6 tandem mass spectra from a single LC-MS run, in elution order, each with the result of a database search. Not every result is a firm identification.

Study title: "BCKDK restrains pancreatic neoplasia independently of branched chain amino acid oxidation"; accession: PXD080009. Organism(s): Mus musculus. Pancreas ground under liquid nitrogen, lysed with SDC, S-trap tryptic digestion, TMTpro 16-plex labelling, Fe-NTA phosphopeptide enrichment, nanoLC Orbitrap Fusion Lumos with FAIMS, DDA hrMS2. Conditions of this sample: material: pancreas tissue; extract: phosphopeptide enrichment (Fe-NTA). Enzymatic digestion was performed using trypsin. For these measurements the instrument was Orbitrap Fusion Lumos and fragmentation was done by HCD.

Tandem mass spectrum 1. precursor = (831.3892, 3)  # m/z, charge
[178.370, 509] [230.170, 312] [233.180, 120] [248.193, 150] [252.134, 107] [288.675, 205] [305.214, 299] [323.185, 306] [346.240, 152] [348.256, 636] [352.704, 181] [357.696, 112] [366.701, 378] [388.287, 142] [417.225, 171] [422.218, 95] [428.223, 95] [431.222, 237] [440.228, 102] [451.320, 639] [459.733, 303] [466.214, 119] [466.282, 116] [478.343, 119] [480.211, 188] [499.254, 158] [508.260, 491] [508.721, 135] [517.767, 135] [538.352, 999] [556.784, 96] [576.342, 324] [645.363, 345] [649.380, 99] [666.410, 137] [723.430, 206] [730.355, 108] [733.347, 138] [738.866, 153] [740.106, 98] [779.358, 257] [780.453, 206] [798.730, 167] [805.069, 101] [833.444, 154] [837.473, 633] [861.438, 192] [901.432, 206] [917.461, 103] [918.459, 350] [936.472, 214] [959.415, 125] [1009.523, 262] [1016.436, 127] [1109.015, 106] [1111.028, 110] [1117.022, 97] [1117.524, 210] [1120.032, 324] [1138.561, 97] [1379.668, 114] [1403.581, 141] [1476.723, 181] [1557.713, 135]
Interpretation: [TMTpro]-RDS[Phospho]SEGPPGSEGDGGGQSK[TMTpro] 95%
Chemical formula: C85[13C]14H161N26[15N]4O42P
Calculated monoisotopic mass: 2491.1473 Da
Error: -0.6 ppm
Protein: SNF-related serine/threonine-protein kinase (Snrk, Q8VDU5)
Location: 567-585
Assignments:
* 451.320 = y(1)
* 538.352 = y(2)
* 666.410 = y(3)
* 723.430 = y(4)
* 780.453 = y(5)
* 837.473 = y(6)
* 1009.523 = y(8)
* 1138.561 = y(9)
* 1379.668 = y(12)
* 1476.723 = y(13)
* 738.866 = y(13)^2
* 576.342 = b(2)
* 288.675 = b(2)^2
* 959.415 = b(5)
* 480.211 = b(5)^2
* 1016.436 = b(6)
* 508.721 = b(6)^2
* 649.380 = y(3)-NH3
* 730.355 = y(13)-NH3^2
* 645.363 = b(3)-H3PO4
* 323.185 = b(3)-H3PO4^2
* 366.701 = b(4)-H3PO4^2
* 861.438 = b(5)-H3PO4
* 431.222 = b(5)-H3PO4^2
* 918.459 = b(6)-H3PO4
* 459.733 = b(6)-H3PO4^2
* 508.260 = b(7)-H3PO4^2
* 556.784 = b(8)-H3PO4^2
* 1557.713 = b(13)-H3PO4
* 779.358 = b(13)-H3PO4^2
* 798.730 = prec-H3PO4^3
* 252.134 = GPP internal
* 305.214 = cleaved tag

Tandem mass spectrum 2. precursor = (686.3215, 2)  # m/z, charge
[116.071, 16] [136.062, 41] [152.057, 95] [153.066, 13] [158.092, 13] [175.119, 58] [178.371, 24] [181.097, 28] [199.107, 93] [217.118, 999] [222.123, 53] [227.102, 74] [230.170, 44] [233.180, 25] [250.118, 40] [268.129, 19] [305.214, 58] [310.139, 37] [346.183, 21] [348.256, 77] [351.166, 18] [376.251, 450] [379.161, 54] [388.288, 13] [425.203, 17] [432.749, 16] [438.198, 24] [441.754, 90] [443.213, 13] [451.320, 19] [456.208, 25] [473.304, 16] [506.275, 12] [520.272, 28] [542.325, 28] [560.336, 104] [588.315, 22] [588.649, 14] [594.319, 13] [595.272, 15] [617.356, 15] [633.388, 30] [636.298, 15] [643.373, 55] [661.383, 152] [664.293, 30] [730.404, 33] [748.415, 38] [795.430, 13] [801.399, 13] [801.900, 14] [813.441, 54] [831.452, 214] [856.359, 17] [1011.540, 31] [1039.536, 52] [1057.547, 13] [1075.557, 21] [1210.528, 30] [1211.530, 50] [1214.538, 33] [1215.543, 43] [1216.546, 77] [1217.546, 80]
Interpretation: [TMTpro]-APSTST[Phospho]PEPT 98%
Chemical formula: C49[13C]7H92N11[15N]2O24P
Calculated monoisotopic mass: 1370.6291 Da
Error: -0.5 ppm
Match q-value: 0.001
Protein: Protein enabled homolog (Enah, Q03173)
Location: 716-725
Specificity: one end was not made by the enzyme
Assignments:
* 217.118 = y(2)
* 443.213 = y(4)
* 376.251 = b(1)
* 473.304 = b(2)
* 560.336 = b(3)
* 661.383 = b(4)
* 748.415 = b(5)
* 199.107 = y(2)-H2O
* 425.203 = y(4)-H2O
* 542.325 = b(3)-H2O
* 643.373 = b(4)-H2O
* 730.404 = b(5)-H2O
* 831.452 = b(6)-H3PO4
* 1057.547 = b(8)-H3PO4
* 348.256 = a(1)
* 633.388 = a(4)
* 227.102 = PE internal
* 305.214 = cleaved tag

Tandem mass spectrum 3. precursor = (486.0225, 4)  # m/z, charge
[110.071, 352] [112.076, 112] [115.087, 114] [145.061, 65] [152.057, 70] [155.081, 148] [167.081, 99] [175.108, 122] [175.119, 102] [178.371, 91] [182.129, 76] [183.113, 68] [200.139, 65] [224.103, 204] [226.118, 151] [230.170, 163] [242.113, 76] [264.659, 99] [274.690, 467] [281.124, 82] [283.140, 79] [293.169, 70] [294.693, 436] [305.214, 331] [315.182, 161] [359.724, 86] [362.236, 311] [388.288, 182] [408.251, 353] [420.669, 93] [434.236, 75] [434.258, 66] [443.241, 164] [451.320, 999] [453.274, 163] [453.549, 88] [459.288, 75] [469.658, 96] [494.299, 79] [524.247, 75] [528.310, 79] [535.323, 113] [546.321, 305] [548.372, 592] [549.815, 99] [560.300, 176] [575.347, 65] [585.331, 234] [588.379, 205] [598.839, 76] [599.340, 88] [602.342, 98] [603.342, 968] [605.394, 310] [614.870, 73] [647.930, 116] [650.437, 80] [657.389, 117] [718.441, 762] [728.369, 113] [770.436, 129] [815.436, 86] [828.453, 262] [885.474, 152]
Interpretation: [TMTpro]-GPSGPQGPSGPP[Oxidation]GPK[TMTpro] 90%
Chemical formula: C73[13C]14H139N19[15N]4O26
Calculated monoisotopic mass: 1940.0613 Da
Error: -0.2 ppm
Protein: Collagen alpha-1(I) chain (Col1a1, P11087)
Location: 405-419
Assignments:
* 451.320 = y(1)
* 548.372 = y(2)
* 274.690 = y(2)^2
* 605.394 = y(3)
* 718.441 = y(4)
* 359.724 = y(4)^2
* 408.251 = y(5)^2
* 362.236 = b(1)
* 459.288 = b(2)
* 546.321 = b(3)
* 603.342 = b(4)
* 828.453 = b(6)
* 885.474 = b(7)
* 528.310 = b(3)-H2O
* 585.331 = b(4)-H2O
* 575.347 = a(4)
* 145.061 = SG internal
* 155.081 = GP internal
* 224.103 = PSG-H2O internal
* 226.118 = PQ internal
* 242.113 = PSG internal
* 283.140 = GPQ internal
* 524.247 = PSGPQG internal
* 305.214 = cleaved tag

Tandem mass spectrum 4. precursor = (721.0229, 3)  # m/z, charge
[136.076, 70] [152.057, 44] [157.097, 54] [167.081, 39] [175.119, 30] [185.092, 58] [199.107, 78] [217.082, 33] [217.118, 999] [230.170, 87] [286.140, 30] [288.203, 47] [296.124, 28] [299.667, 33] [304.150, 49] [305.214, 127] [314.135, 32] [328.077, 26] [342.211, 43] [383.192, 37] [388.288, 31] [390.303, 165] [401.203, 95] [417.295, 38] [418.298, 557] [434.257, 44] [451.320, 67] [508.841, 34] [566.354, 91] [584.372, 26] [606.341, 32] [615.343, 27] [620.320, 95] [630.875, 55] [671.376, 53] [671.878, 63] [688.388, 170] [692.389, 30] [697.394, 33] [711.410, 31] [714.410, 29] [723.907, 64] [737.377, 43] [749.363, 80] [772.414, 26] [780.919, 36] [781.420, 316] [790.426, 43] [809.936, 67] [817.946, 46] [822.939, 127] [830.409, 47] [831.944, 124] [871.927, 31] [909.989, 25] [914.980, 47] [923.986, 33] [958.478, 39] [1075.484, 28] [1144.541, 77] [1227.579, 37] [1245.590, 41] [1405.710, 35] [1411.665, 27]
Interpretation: [TMTpro]-IPS[Phospho]K[TMTpro]DEDADTPSPT 99%
Chemical formula: C77[13C]14H148N17[15N]4O36P
Calculated monoisotopic mass: 2160.0485 Da
Error: -0.7 ppm
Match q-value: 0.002
Protein: Ladinin-1 (Lad1, P57016)
Location: 356-369
Specificity: one end was not made by the enzyme
Assignments:
* 217.118 = y(2)
* 304.150 = y(3)
* 401.203 = y(4)
* 418.298 = b(1)
* 615.343 = b(5)^2
* 737.377 = b(7)^2
* 830.409 = b(9)^2
* 199.107 = y(2)-H2O
* 286.140 = y(3)-H2O
* 383.192 = y(4)-H2O
* 584.372 = b(3)-H3PO4
* 508.841 = b(4)-H3PO4^2
* 566.354 = b(5)-H3PO4^2
* 606.341 = b(5)-H2O^2
* 630.875 = b(6)-H3PO4^2
* 688.388 = b(7)-H3PO4^2
* 723.907 = b(8)-H3PO4^2
* 781.420 = b(9)-H3PO4^2
* 831.944 = b(10)-H3PO4^2
* 871.927 = b(10)-H2O^2
* 923.986 = b(12)-H3PO4^2
* 390.303 = a(1)
* 157.097 = PS-CO internal
* 167.081 = PS-H2O internal
* 185.092 = PS internal
* 217.082 = DT internal
* 296.124 = DTP-H2O internal
* 314.135 = DTP internal
* 305.214 = cleaved tag

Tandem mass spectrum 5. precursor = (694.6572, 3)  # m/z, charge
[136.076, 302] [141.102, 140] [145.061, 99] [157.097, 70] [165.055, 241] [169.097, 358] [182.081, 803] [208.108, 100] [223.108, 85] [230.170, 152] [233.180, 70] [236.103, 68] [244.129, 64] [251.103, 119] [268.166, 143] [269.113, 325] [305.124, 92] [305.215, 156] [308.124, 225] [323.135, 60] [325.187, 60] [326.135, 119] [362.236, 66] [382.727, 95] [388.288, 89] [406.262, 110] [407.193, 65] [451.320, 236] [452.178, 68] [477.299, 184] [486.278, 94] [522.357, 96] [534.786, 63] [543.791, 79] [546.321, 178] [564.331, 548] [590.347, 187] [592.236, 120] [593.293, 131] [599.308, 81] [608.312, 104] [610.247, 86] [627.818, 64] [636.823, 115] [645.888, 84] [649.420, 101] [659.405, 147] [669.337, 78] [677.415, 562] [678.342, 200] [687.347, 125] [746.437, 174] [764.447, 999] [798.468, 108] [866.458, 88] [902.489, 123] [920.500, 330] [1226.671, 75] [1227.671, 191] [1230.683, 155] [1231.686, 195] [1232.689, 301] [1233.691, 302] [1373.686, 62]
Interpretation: [TMTpro]-TASISSS[Phospho]PSEGTPAVGSY 75%; alternatively [TMTpro]-TASISS[Phospho]SPSEGTPAVGSY 15%
Protein: La-related protein 1 (Larp1, Q6ZQ58)
Location: 822-839
Assignments under the best match:
* 182.081 = y(1)
* 269.113 = y(2)
* 326.135 = y(3)
* 593.293 = y(6)
* 406.262 = b(1)
* 477.299 = b(2)
* 564.331 = b(3)
* 677.415 = b(4)
* 764.447 = b(5)
* 251.103 = y(2)-H2O
* 308.124 = y(3)-H2O
* 407.193 = y(4)-H2O
* 546.321 = b(3)-H2O
* 659.405 = b(4)-H2O
* 746.437 = b(5)-H2O
* 920.500 = b(7)-H3PO4
* 649.420 = a(4)
* 141.102 = PA-CO internal
* 145.061 = GS internal
* 157.097 = VG internal
* 169.097 = PA internal
* 244.129 = VGS internal
* 268.166 = PAV internal
* 325.187 = PAVG internal
* 136.076 = Imm-Y
* 305.215 = cleaved tag

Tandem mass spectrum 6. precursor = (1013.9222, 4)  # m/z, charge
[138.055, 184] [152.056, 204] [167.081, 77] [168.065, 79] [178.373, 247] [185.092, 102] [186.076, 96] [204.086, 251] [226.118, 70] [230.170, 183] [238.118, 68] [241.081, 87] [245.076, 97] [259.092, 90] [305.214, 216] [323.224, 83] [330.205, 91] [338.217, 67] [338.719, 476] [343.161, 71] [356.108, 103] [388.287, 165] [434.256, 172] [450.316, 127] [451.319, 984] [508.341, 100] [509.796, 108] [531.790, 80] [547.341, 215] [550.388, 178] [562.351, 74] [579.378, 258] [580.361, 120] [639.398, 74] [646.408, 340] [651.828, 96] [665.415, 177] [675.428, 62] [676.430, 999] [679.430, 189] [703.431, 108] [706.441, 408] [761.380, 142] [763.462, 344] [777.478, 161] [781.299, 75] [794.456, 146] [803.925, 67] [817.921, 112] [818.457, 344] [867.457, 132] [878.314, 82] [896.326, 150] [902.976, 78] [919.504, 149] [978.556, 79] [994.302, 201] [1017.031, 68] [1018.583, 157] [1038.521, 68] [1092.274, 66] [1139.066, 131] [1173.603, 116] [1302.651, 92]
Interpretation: [TMTpro]-ELVGDTGS[Phospho]QEGDNEQPS[Phospho]GS[Phospho]ETEEDPSASPQK[TMTpro] 45%; alternatively [TMTpro]-ELVGDTGS[Phospho]QEGDNEQPS[Phospho]GSET[Phospho]EEDPSASPQK[TMTpro] 20%; alternatively [TMTpro]-ELVGDTGS[Phospho]QEGDNEQPSGS[Phospho]ET[Phospho]EEDPSASPQK[TMTpro] 20%
Protein: Small integral membrane protein 13 (Smim13, E9Q942)
Location: 43-73
Assignments under the best match:
* 451.319 = y(1)
* 579.378 = y(2)
* 676.430 = y(3)
* 338.719 = y(3)^2
* 763.462 = y(4)
* 1018.583 = y(7)
* 509.796 = y(7)^2
* 434.256 = b(1)
* 547.341 = b(2)
* 646.408 = b(3)
* 703.431 = b(4)
* 818.457 = b(5)
* 919.504 = b(6)
* 562.351 = y(2)-NH3
* 330.205 = y(3)-NH3^2
* 1173.603 = b(9)-H3PO4
* 1302.651 = b(10)-H3PO4
* 167.081 = PS-H2O internal
* 185.092 = PS internal
* 226.118 = QP internal
* 241.081 = EE-H2O internal
* 245.076 = ED internal
* 259.092 = EE internal
* 343.161 = PSAS internal
* 305.214 = cleaved tag